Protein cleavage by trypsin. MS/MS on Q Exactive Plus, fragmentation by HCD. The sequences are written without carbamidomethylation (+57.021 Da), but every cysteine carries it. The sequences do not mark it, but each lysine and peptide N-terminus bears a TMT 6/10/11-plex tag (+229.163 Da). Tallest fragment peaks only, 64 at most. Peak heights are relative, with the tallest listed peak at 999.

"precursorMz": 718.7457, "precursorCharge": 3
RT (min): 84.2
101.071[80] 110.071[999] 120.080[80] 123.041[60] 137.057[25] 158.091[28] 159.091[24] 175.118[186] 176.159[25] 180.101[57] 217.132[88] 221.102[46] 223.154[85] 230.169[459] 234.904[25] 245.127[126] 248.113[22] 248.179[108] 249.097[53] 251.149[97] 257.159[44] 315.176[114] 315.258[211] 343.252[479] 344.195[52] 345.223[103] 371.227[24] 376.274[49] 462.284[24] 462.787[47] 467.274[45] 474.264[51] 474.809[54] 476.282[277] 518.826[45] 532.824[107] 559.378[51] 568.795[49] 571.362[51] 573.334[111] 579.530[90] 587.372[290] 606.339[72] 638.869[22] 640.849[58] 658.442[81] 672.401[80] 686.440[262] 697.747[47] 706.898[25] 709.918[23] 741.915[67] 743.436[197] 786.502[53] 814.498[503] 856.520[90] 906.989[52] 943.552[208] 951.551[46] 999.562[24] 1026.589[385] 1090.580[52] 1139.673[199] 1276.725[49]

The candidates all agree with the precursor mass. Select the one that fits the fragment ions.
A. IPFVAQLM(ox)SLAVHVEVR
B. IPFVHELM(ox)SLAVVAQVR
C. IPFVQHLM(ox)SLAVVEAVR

It is C, IPFVQHLM(ox)SLAVVEAVR. How many b and y ions does each candidate match? 4 for A, 5 for B and 18 for C.

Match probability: 0.99
Assignments: 175.118 y1, 345.223 y3, 474.264 y4, 573.334 y5, 672.401 y6, 743.436 y7, 856.520 y8, 943.552 y9, 1090.580 y10, 343.252 b1, 587.372 b3, 686.440 b4, 814.498 b5, 951.551 b6, 476.282 b6(2+), 532.824 b7(2+), 606.339 b8(2+), 741.915 b11(2+), 158.091 y1-NH3, 257.159 y2-NH3, 1026.589 y10-CH4SO, 1139.673 y11-CH4SO, 1276.725 y12-CH4SO, 467.274 b6-H2O(2+), 640.849 b9-H2O(2+), 315.258 a1, 559.378 a3, 658.442 a4, 786.502 a5, 217.132 internal PF-CO, 223.154 internal HL-CO, 245.127 internal PF, 251.149 internal HL, 344.195 internal PFV, 371.227 internal SLAV, 101.071 immonium Q, 110.071 immonium H, 120.080 immonium F, 230.169 cleaved tag